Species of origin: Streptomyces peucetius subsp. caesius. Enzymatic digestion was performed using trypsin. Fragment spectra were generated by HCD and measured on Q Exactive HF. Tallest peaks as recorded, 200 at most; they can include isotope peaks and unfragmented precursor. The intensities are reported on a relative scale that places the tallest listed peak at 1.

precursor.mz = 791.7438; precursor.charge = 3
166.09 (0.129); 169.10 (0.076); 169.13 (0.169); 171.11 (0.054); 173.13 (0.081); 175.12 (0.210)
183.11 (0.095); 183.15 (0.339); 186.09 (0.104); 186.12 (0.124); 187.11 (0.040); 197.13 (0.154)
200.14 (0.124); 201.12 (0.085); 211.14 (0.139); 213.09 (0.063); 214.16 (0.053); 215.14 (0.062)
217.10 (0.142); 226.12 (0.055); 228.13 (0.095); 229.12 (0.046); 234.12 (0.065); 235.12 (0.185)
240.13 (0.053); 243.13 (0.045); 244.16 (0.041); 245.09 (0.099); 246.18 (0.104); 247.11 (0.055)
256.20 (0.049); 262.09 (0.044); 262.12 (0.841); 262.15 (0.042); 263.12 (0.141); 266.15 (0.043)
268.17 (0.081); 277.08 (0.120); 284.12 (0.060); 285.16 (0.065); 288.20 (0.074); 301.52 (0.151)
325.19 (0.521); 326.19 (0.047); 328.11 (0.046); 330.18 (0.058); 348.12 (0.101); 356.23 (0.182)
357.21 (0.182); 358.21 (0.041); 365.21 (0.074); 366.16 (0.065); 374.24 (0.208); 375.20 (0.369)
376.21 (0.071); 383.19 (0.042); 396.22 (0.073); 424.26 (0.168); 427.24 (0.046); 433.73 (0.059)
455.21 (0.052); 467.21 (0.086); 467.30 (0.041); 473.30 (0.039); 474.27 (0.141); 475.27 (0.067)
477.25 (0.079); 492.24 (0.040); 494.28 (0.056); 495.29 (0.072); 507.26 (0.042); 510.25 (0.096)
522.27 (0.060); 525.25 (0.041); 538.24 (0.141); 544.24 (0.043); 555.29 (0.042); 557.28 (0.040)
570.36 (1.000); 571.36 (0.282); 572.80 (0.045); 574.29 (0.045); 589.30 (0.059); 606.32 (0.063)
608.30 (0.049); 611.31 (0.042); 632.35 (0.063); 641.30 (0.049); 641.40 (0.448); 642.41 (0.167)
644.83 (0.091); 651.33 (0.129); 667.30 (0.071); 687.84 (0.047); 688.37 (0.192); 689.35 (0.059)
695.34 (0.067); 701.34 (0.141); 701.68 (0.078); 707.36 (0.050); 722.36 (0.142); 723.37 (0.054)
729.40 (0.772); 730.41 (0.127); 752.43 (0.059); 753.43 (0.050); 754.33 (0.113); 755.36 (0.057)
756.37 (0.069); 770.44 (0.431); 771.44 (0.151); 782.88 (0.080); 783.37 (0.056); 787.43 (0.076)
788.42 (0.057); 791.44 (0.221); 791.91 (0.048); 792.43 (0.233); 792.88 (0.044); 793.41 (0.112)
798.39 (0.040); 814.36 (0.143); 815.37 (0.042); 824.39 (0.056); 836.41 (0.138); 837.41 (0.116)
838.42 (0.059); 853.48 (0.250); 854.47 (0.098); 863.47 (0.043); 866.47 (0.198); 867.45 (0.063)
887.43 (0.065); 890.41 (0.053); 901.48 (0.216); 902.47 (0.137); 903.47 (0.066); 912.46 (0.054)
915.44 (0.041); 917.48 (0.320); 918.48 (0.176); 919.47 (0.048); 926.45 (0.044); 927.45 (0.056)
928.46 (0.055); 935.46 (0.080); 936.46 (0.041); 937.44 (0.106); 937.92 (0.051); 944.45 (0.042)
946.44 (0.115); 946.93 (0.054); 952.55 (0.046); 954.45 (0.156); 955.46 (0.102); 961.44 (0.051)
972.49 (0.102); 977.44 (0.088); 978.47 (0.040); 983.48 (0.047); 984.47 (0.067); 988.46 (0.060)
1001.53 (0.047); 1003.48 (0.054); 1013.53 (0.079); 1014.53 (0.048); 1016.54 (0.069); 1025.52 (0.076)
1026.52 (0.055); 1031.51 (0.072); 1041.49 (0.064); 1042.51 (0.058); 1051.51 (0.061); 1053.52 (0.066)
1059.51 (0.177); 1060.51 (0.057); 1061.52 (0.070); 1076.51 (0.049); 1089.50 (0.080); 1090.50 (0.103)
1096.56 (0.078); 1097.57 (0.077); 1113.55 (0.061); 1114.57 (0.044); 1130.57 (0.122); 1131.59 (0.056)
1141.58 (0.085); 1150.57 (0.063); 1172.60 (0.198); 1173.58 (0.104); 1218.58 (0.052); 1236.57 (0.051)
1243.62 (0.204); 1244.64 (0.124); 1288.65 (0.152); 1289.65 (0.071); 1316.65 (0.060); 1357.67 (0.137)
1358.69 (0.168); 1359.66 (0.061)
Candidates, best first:
1) FNLFPHMTALANVM(+15.99)EAPVQVK, probability 0.99
Modified residues: oxidation on M14
Cleavages seen: 16 of 20
Protein: Amino acid ABC transporter ATP-binding protein (OGH68_24610, A0ABY6IIU6)
Stretches of unproven order: F1-N2, P5-M7, V20-K21
Assignments: 246.18 = y2; 374.24 = y3; 473.30 = y4; 570.36 = y5; 641.40 = y6; 770.44 = y7; 917.48 = y8; 1016.54 = y9; 262.12 = b2; 375.20 = b3; 522.27 = b4; 887.43 = b7; 988.46 = b8; 1059.51 = b9; 1172.60 = b10; 1243.62 = b11; 1357.67 = b12; 356.23 = y3-H2O; 357.21 = y3-NH3; 752.43 = y7-H2O; 853.48 = y8-CH4SO; 952.55 = y9-CH4SO; 557.28 = y10-NH3++; 245.09 = b2-NH3; 1041.49 = b9-H2O; 234.12 = a2; 494.28 = a4; 1031.51 = a9; 268.17 = int(APV); 285.16 = int(ANV); 325.19 = int(PVQ); 348.12 = int(M(+15.99)EA); 358.21 = int(LFP); 366.16 = int(PHM); 396.22 = int(APVQ); 424.26 = int(PVQV); 467.21 = int(PHMT); 538.24 = int(PHMTA); 651.33 = int(PHMTAL); 263.12 = b2 isotope; 326.19 = int(PVQ) isotope; 376.21 = b3 isotope; 571.36 = y5 isotope; 753.43 = y7-H2O isotope; 854.47 = y8-CH4SO isotope; 918.48 = y8 isotope; 1060.51 = b9 isotope; 1358.69 = b12 isotope